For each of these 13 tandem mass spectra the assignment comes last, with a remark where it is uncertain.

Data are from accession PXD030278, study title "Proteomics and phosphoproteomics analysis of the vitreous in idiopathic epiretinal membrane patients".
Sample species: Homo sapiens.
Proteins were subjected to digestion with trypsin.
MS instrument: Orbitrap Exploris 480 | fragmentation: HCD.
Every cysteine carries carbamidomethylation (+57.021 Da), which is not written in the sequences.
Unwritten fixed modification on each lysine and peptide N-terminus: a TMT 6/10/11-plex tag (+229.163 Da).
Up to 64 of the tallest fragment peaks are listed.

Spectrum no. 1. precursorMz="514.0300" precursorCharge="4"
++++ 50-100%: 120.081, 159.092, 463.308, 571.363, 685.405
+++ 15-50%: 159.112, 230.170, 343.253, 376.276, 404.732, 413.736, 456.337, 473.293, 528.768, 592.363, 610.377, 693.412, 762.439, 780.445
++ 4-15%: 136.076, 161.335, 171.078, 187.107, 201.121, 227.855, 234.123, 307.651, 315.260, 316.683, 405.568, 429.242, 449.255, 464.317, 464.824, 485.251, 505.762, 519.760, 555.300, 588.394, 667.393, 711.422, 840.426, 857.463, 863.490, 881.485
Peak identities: W immonium 159.092 | F immonium 120.081 | y2 463.308 | b3 571.363 | b4 685.405 | y3-H2O 592.363 | tag ion 230.170 | y1 376.276 | b1 343.253 | y5-H2O 762.439 | b2 456.337 | int. SV-CO 159.112 | y4 693.412 | y3 610.377 | y5 780.445 | a1 315.260 | b4-H2O 667.393 | int. ST[-18.0106] 171.078 | y6 881.485 | y6-H2O 863.490 | int. SV 187.107
Ranked matches:
1. LLDNWDSVTST[-18.0106]FSK (about even, 50%)
2. LLDNWDSVTS[-18.0106]TFSK (less likely, 30%)
The site of the modification is ambiguous.

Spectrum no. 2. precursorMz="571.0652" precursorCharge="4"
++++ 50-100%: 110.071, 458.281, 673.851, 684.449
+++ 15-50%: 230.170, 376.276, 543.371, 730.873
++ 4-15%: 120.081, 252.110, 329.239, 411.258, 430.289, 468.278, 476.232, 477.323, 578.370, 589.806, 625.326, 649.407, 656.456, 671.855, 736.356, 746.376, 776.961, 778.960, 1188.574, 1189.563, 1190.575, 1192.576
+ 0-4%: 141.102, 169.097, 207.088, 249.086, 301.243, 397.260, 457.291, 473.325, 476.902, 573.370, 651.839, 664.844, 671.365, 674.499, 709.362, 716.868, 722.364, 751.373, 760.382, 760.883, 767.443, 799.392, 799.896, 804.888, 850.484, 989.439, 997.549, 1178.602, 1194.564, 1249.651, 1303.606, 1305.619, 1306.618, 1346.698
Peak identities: no ion series assigned
Ranked matches: no confident match

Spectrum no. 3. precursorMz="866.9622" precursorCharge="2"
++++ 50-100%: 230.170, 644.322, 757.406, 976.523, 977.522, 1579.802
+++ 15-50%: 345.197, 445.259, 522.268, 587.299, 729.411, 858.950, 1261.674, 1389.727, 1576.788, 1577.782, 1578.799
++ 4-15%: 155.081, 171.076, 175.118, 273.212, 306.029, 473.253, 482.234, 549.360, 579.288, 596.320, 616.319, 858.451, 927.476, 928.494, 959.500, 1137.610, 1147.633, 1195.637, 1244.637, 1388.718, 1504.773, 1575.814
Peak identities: b5 644.322 | b6 757.406 | tag ion 230.170 | y10 976.523 | a6 729.411 | b1 345.197 | b4 587.299 | a3 445.259 | y5-NH3 522.268 | b3 473.253 | y15 1388.718 | b10 1137.610 | y6 596.320 | p-NH3(2+) 858.451 | y10-NH3 959.500 | y6-NH3 579.288 | b8 927.476 | y1 175.118
Ranked matches:
1. DGANGIP[+15.9949]GPIGPP[+15.9949]GPR (more likely than not, 65%)

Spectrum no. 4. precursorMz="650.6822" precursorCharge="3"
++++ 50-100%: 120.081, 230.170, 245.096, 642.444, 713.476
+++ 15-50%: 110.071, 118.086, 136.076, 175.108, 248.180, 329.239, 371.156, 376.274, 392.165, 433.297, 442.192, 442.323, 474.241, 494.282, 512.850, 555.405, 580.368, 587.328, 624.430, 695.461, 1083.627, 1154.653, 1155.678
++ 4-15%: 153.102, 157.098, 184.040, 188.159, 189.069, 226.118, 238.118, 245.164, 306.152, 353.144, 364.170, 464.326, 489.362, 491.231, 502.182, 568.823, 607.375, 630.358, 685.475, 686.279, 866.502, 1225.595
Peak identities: F immonium 120.081 | b5 713.476 | tag ion 230.170 | int. PM[+15.9949] 245.096 | b4 642.444 | b2 442.323 | b3 555.405 | b4-H2O 624.430 | y2 175.108 | b1 329.239 | int. PSAD 371.156 | b5-H2O 695.461 | b10 1154.653 | b9 1083.627 | int. PSADA 442.192 | y1 118.086 | int. PM[+15.9949]F 392.165 | y3 306.152 | y2-H2O 157.098 | int. PM[+15.9949]FV 491.231 | int. MG 189.069
Ranked matches:
1. VIISAPSADAPM[+15.9949]FVMGV (about even, 60%)
2. VIISAPSADAP[+15.9949]MFVMGV (less likely, 30%)
3. VIISAPSADAPMFVM[+15.9949]GV (less likely, 10%)
The site of the modification is ambiguous.

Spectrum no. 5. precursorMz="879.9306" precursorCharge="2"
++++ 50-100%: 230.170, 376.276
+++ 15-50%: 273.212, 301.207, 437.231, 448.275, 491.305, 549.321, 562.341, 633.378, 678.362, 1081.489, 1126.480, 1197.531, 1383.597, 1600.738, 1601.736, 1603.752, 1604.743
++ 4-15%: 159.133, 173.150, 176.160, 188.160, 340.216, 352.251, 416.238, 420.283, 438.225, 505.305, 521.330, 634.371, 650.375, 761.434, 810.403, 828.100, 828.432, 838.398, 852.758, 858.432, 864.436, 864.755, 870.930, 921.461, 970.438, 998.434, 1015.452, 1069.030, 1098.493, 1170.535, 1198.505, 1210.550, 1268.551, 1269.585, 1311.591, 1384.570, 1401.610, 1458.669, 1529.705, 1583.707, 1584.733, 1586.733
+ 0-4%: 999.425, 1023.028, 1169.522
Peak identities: tag ion 230.170 | y1 376.276 | b1 301.207 | b2 448.275 | a1 273.212 | b4 678.362 | b7 1126.480 | y3 562.341 | b10 1383.597 | y4 633.378 | y7 1081.489 | y2 491.305 | b8 1197.531 | b3 549.321 | b5 838.398 | y6 921.461 | b9 1268.551 | y9 1311.591 | y8 1210.550 | y10 1458.669 | y5 761.434 | a5 810.403 | b6 998.434 | a2 420.283 | a7 1098.493 | a4 650.375 | p-H2O(2+) 870.930 | a6 970.438 | a3 521.330 | a8 M+1 1170.535 | a8 1169.522
Ranked matches:
1. AFTECCQAADK (almost certain, 99%)
Calculated monoisotopic mass: 1757.8482 Da
Specificity: one end was not made by the enzyme

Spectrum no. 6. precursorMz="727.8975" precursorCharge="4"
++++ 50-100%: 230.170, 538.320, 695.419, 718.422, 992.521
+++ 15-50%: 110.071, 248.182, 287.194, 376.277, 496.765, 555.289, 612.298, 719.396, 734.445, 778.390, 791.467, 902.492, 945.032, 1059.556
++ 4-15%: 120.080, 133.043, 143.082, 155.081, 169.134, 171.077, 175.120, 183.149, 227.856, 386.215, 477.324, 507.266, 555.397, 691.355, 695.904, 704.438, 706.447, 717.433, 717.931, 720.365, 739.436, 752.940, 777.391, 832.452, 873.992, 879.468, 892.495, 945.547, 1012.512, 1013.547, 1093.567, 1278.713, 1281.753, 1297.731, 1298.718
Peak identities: y10 992.521 | b4 538.320 | tag ion 230.170 | b11(2+) 695.419 | b16(2+) 902.492 | b7 791.467 | y10(2+) 496.765 | y5 555.289 | b1 287.194 | b6 734.445 | y20(2+) 1059.556 | b15(2+) 873.992 | a6 706.447 | y9 879.468 | y1 175.120 | int. P[+15.9949]G 171.077 | int. P[+15.9949]G-CO 143.082 | b12(2+) 752.940 | int. PG 155.081
Ranked matches:
1. GPPGPVGPSGKDGANGIP[+15.9949]GPIGP[+15.9949]P[+15.9949]GPR (less likely, 20%)
2. GPPGPVGPSGKDGANGIP[+15.9949]GPIGPP[+15.9949]GP[+15.9949]R (less likely, 20%)
The site of the modification is ambiguous.

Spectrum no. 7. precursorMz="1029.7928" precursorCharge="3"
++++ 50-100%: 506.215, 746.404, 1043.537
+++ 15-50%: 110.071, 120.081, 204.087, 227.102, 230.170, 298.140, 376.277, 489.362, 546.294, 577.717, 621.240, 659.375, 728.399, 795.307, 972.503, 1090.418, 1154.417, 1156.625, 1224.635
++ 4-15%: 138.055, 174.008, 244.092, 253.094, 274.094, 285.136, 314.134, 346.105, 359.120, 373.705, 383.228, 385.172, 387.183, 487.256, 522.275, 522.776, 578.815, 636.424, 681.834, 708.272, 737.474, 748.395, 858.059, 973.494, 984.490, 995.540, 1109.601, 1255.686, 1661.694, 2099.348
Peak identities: b5 746.404 | b8 1043.537 | y4 506.215 | tag ion 230.170 | int. PE 227.102 | y10-CH4SO 1090.418 | b4 659.375 | int. PEA 298.140 | b7 972.503 | y7 795.307 | b9 1156.625 | F immonium 120.081 | b3 546.294 | b5-H2O 728.399 | y10 1154.417 | y10(2+) 577.717 | y5 621.240 | b10 1255.686 | int. SPE 314.134 | y6 708.272 | int. ADG 244.092 | int. SPEA 385.172 | int. DGAD 359.120
Ranked matches:
1. GVCISPEAIVTADGADFPM[+15.9949]DSSN[+0.9840]GNCR with an M+1 precursor (highly likely, 90%)
Calculated monoisotopic mass: 3085.3630 Da

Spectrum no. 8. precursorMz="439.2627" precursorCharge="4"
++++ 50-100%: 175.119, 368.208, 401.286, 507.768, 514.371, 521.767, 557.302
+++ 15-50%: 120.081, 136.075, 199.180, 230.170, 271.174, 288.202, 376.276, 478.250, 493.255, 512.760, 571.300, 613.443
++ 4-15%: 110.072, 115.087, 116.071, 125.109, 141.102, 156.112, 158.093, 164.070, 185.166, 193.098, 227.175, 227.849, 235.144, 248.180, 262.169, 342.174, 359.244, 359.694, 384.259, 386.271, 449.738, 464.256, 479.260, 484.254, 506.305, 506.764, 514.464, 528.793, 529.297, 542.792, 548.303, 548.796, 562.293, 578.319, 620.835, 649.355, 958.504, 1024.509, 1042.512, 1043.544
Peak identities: no ion series assigned
Ranked matches: not identified

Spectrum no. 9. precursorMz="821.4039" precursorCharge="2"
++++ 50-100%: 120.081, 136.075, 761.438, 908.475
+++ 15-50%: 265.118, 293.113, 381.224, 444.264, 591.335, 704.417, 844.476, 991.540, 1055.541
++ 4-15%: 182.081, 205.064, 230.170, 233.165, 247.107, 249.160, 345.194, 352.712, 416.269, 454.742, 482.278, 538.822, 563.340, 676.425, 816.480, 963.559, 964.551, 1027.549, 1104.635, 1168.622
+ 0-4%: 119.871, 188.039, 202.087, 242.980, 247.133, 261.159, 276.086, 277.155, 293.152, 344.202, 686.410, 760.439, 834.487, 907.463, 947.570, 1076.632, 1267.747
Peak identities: b5 761.438 | b6 908.475 | F immonium 120.081 | Y immonium 136.075 | b3 591.335 | y2-H2O 293.113 | b4 704.417 | b6-CH4SO 844.476 | b7 1055.541 | b2 444.264 | b7-CH4SO 991.540 | y1 182.081 | b1 345.194 | a7 1027.549 | int. FL-CO 233.165 | a4 676.425 | int. GM[+15.9949] 205.064 | a3 563.340 | a2 416.269 | tag ion 230.170 | int. LY-CO 249.160 | b8 1168.622 | int. FL 261.159 | int. LY 277.155 | b4-H2O 686.410
Ranked matches:
1. DVFLGM[+15.9949]FLYEY (almost certain, 99%)
Calculated monoisotopic mass: 1640.7999 Da
Specificity: one end was not made by the enzyme

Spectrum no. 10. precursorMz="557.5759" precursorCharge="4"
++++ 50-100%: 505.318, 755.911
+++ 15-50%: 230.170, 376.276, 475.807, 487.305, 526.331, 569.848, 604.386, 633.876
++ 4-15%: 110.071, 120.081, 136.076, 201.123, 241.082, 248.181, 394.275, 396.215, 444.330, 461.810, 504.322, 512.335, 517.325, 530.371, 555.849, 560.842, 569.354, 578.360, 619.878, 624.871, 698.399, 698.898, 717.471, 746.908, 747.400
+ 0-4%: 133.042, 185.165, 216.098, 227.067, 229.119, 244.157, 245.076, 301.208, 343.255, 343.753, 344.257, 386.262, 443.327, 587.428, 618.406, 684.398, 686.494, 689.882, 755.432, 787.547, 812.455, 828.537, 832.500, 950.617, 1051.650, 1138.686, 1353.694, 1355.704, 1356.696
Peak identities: y2 505.318 | b9(2+) 755.911 | y1 376.276 | y3 604.386 | tag ion 230.170 | b5(2+) 526.331 | b6(2+) 569.848 | b7(2+) 633.876 | y2-H2O 487.305 | b4(2+) 475.807 | b6-H2O(2+) 560.842 | b3(2+) 394.275 | b9-NH3(2+) 747.400 | b8(2+) M+1 698.898 | b8(2+) 698.399 | int. VT 201.123 | b7-H2O(2+) 624.871 | b5-H2O(2+) 517.325 | b9-H2O(2+) 746.908 | y4 717.471 | Y immonium 136.076 | int. DL 229.119 | b5 1051.650 | int. ED-H2O 227.067 | b8-NH3(2+) 689.882 | b1 587.428 | b2(2+) 343.753 | int. SQ 216.098 | y5 832.500 | b6 1138.686 | int. ED 245.076 | y2-H2O(2+) 244.157 | b3 787.547 | b2 686.494 | b10(2+) 812.455
Ranked matches:
1. KVTYTSQEDLVEK (almost certain, 99%)
Calculated monoisotopic mass: 2226.2716 Da
Specificity: one end was not made by the enzyme

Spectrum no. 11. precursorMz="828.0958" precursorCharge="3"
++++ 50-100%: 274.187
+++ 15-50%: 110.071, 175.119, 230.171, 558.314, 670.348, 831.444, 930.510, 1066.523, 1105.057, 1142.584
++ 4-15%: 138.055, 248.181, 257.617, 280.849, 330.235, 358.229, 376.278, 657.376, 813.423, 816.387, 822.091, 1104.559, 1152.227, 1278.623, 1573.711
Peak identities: y2 274.187 | tag ion 230.171 | y11(2+) 670.348 | b7 930.510 | H immonium 110.071 | y1 175.119 | b18(2+) M+1 1105.057 | b3 558.314 | b9 1142.584 | b6 831.444 | b18(2+) 1104.559 | b6-H2O 813.423 | a1 330.235 | b4 657.376 | b1 358.229 | p-NH3(3+) 822.091
Ranked matches:
1. QAEVSSVPDHLTSCVRPDVR with an M+1 precursor (highly likely, 90%)
Calculated monoisotopic mass: 2480.2645 Da

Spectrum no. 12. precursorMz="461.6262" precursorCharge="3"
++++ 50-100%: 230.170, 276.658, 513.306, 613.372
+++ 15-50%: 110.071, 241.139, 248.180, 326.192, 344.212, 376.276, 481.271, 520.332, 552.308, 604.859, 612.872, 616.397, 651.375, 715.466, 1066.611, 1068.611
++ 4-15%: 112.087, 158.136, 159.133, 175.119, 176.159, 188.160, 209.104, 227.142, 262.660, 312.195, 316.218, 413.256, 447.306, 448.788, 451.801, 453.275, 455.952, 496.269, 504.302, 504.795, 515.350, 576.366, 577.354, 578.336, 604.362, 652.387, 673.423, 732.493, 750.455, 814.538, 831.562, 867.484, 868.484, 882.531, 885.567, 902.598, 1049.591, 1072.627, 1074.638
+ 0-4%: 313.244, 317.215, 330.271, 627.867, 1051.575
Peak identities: tag ion 230.170 | b3(2+) 276.658 | H immonium 110.071 | b2(2+) 241.139 | y3-NH3 616.397 | b2 481.271 | b3 552.308 | y4-NH3 715.466 | y1 376.276 | b1 344.212 | b4 651.375 | b4(2+) 326.192 | y7(2+) 520.332 | y5-NH3 814.538 | p-NH3(3+) 455.952 | a2 453.275 | y6-NH3 885.567 | y6 902.598 | y2-NH3 515.350 | y6(2+) 451.801 | int. HA 209.104 | y5 831.562 | R-NH3 immonium 112.087 | a1 316.218 | y4 732.493 | b7(2+) 504.302 | y3(2+) 317.215
Ranked matches:
1. NHAVVTRK (almost certain, 99%)
Calculated monoisotopic mass: 1381.8560 Da
Specificity: one end was not made by the enzyme

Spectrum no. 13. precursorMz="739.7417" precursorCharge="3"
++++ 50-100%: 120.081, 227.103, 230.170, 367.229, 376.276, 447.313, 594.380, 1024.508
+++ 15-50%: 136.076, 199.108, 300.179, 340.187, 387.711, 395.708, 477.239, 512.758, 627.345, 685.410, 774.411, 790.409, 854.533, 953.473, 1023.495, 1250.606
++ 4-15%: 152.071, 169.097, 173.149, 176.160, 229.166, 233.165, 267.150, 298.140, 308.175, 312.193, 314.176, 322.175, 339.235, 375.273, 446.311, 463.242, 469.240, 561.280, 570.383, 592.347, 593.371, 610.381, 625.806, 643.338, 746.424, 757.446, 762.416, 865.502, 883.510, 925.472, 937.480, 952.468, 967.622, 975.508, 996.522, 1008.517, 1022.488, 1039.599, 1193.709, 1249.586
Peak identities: no ion series assigned
Ranked matches: unknown